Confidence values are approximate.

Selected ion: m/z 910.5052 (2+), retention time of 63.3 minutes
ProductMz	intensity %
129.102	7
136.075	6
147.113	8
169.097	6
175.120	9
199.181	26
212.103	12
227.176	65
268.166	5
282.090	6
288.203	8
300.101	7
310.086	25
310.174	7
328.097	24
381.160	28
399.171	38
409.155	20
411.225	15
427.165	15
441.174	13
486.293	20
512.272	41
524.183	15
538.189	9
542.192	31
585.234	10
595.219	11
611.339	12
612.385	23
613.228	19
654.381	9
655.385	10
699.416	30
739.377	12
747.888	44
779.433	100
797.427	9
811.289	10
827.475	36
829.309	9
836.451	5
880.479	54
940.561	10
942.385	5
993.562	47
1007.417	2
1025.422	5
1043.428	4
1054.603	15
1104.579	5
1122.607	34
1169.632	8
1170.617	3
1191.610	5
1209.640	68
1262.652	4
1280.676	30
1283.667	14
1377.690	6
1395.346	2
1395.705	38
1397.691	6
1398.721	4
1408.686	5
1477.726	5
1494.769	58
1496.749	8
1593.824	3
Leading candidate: ILVPNNDNIQSPNIIR, probability 99%
Mods: none
Elemental formula: C79H134N24O25
Precursor mass error: +0.4 ppm
Cleavages seen: 11 of 15
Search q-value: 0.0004
Protein: Pv-fam-g protein (PF3D7_1455300, Q8IKS5)
Order not fixed by the main ion series: P4-N5, P12-I14
Fragment annotation:
  175.120 y1
  199.181 a2
  227.176 b2
  288.203 y2
  441.174 internal PNND
  612.385 y5
  699.416 y6
  739.377 y13-17^2
  747.888 y13^2
  797.427 y14^2
  827.475 y7
  940.561 y8
  1054.603 y9
  1104.579 b10-17
  1169.632 y10
  1191.610 b11-17
  1283.667 y11
  1477.726 y13-17
  1494.769 y13
  1593.824 y14

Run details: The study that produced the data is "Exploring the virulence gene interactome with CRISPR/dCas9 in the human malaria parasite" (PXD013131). The sample is from Plasmodium falciparum 3D7. The sample: strain: 3D7. The proteins had been digested by trypsin. MS/MS on Q Exactive HF-X, fragmentation by HCD.